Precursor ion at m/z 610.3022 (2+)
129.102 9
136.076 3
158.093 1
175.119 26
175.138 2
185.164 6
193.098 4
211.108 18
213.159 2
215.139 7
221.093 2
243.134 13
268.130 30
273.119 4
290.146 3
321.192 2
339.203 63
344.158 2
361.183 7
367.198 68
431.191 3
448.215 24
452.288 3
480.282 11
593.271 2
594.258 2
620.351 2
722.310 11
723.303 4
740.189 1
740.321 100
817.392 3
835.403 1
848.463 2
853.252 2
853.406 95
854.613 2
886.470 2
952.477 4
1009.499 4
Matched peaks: 136.076 is Y immonium | 158.093 is y1-17 | 175.119 is y1 | 185.164 is int(VI-28) | 193.098 is b2-18 | 211.108 is b2 | 213.159 is int(VI) | 215.139 is int(IE-28) | 243.134 is int(IE) | 268.130 is b3 | 273.119 is y2-17 | 290.146 is y2 | 339.203 is a4 | 344.158 is y3-17 | 361.183 is y3 | 367.198 is b4 | 431.191 is y4-17 | 448.215 is y4 | 452.288 is a5 | 480.282 is b5 | 593.271 is y5-18 | 594.258 is y5-17 | 722.310 is y6-18 | 740.321 is y6 | 853.406 is y7 | 952.477 is y8 | 1009.499 is y9
Best candidate: IN[-17.0265]GVIEYSADR (likely, 75%) / other (long shot, 25%)

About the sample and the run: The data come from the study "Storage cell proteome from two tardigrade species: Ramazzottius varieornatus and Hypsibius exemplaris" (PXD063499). The study's record names Ramazzottius varieornatus and Hypsibius exemplaris. Recorded for this sample: material: storage cells; treatment: starved 48 h. The protease here was trypsin. The instrument was Orbitrap Exploris 480, and the fragmentation method was HCD.